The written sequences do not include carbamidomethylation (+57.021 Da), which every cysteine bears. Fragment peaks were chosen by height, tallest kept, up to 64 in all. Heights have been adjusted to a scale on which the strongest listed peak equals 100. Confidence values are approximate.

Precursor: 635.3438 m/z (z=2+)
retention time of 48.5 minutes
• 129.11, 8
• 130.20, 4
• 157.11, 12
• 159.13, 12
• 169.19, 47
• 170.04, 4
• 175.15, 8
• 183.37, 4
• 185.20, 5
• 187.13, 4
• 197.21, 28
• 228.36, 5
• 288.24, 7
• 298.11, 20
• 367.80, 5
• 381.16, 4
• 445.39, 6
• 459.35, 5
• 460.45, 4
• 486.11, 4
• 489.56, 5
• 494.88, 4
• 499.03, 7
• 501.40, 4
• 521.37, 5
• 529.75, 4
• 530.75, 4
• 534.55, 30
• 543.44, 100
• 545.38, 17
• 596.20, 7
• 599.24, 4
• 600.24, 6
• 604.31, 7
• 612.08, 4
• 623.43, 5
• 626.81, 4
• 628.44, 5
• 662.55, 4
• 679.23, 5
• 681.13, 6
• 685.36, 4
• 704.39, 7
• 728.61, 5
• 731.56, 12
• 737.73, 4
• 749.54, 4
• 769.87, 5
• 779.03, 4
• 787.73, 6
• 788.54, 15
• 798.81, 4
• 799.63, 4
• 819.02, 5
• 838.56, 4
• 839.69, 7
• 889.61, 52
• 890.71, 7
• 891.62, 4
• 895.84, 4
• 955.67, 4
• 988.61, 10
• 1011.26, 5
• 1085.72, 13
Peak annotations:
a2 or y1-H2O	157.11
y1	175.15
b2	185.20
y2	288.24
b6-H2O	521.37
y11-H2O^2	534.55
y11^2	543.44
y5	545.38
y7	731.56
y8	788.54
y9	889.61
y9 13C	890.71
y10	988.61
y11	1085.72
Peptide: ALPVTGADGAELR
Probability correct: 0.99
Molecular formula: C54H92N16O19; Monoisotopic mass: 1268.6725 Da; Intensity explained: 47%; Backbone bonds with an ion: 8 of 12; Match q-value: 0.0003; Residues the ladder does not order: A1-L2, A7-D8, G9-E11

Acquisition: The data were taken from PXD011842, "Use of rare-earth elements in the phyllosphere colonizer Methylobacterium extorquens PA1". The sample was prepared from Methylorubrum extorquens PA1. Sample conditions: strain: PA1; material: bacterial cells. The digestion used trypsin. Instrument: Orbitrap Fusion, HCD. Fragments were measured at unit resolution, so match them within 0.5 m/z.